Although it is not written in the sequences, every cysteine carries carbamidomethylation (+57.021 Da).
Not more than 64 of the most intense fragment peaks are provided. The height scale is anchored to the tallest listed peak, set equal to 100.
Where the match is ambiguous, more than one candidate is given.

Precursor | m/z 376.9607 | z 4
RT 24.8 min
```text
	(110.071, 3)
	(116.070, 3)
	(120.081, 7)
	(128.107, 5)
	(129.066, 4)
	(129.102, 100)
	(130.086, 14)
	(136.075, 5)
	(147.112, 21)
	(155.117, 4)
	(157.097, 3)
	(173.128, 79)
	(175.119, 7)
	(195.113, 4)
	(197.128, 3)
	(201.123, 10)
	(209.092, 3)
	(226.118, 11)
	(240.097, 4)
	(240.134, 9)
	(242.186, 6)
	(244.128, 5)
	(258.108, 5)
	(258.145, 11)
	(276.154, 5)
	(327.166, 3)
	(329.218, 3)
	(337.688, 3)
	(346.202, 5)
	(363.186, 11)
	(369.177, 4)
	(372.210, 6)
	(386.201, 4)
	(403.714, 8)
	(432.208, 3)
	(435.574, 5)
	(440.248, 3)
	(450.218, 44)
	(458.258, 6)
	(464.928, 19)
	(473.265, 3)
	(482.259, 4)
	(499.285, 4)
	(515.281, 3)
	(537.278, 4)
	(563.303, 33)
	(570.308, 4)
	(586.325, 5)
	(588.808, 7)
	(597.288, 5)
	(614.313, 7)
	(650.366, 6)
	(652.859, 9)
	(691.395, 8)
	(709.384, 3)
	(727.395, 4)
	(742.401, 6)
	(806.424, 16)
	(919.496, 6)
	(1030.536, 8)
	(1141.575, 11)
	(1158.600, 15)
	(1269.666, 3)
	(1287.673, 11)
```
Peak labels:
147.11 → y(1) +K
276.15 → y(2) +E
363.19 → y(3) +S
450.22 → y(4) +S
563.30 → y(5) +L
691.40 → y(6) +K
346.20 → y(6)++
806.42 → y(7) +D
403.71 → y(7)++
919.50 → y(8) +I
588.81 → y(10)++ +EQ
652.86 → y(11)++ +K
435.57 → y(11)+++
473.27 → y(12)+++ +L
201.12 → b(2) +SL
329.22 → b(3) +K
458.26 → b(4) +E
586.33 → b(5) +Q
129.10 → y(1)-H2O
130.09 → y(1)-NH3
258.15 → y(2)-H2O
432.21 → y(4)-H2O
337.69 → y(6)-NH3++
1030.54 → y(9)-NH3
515.28 → y(9)-H2O++
1158.60 → y(10)-H2O
1287.67 → y(11)-NH3
440.25 → b(4)-H2O
173.13 → a(2)
240.10 → int(EQ-H2O)
242.19 → int(LK)
244.13 → int(DK)
258.11 → int(EQ)
386.20 → int(KEQ)
499.29 → int(LKEQ)
Proposed sequence: SLKEQIDKLSSEK
Probability correct: 99%
Mods: none
Elemental formula: C64H113N17O24
Calculated mass: 1503.8144 Da
Mass error: -0.5 ppm
Explained intensity: 75%
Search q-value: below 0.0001
Protein match: Nucleoprotein TPR/MLP1 domain-containing protein (SMACR_00642, A0A8S8ZY40)
Residues: 696-708
Precursor neutral mass: 1503.814 Da

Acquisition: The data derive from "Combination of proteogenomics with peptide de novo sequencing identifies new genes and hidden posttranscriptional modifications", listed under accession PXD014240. The sample material stems from Sordaria macrospora. Experimental condition: strain: R19027 (wild type); genotype: wild type; genome: PRJNA391581; material: mycelium; time: 7 days; medium: BMM liquid medium; method: trypsin digestion, pH 8. Digestion protease: trypsin.